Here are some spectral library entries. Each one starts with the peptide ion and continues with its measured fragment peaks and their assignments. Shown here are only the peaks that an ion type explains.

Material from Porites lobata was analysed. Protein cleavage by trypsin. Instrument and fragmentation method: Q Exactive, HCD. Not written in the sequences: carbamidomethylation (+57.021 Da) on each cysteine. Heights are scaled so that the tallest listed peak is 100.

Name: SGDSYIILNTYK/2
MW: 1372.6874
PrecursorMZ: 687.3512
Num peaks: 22
117.07 19 a2
129.10 43 y1-H2O
130.09 21 y1-NH3
136.08 76 immonium Y
145.06 60 b2
147.11 43 y1
199.18 33 internal-II-CO
223.11 28 internal-SY-CO
227.18 29 internal-II
251.10 27 internal-SY
260.09 69 b3
310.18 25 y2
329.11 29 b4-H2O
347.12 36 b4
411.22 29 y3
492.17 33 b5-H2O
510.18 29 b5
525.27 49 y4
638.35 66 y5
751.43 100 y6
864.52 93 y7
1027.58 29 y8
Est. probability: 0.99

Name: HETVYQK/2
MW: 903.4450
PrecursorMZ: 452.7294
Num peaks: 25
72.08 42 immonium V
84.04 23 immonium E-H2O
84.08 30 immonium K-NH3
101.07 29 immonium Q
102.06 13 immonium E
110.07 100 immonium H
129.10 69 y1-H2O
130.09 35 y1-NH3
136.08 37 immonium Y
147.11 42 y1
201.12 16 internal-TV
239.11 15 a2
249.10 9 b2-H2O
258.14 17 y2-NH3
267.11 35 b2
275.17 8 y2
292.13 9 internal-YQ
438.23 10 y3
443.72 8 precursor-H2O^2+
444.21 10 precursor-NH3^2+
449.21 8 b4-H2O
467.22 17 b4
630.29 9 b5
638.35 9 y5
767.39 10 y6
Est. probability: 0.99

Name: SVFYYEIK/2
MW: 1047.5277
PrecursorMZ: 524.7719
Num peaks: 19
86.10 56 immonium L/I
120.08 33 immonium F
129.10 8 y1-H2O
130.09 4 y1-NH3
136.08 14 immonium Y
147.11 7 y1
159.11 100 a2
187.11 20 b2
215.14 28 internal-EI-CO
243.13 6 internal-EI
260.20 11 y2
283.14 10 internal-FY-CO
293.11 9 internal-YE
311.14 8 internal-FY
474.20 5 internal-FYY
552.30 11 y4
603.24 6 internal-FYYE
715.37 7 y5
862.43 13 y6
Est. probability: 0.99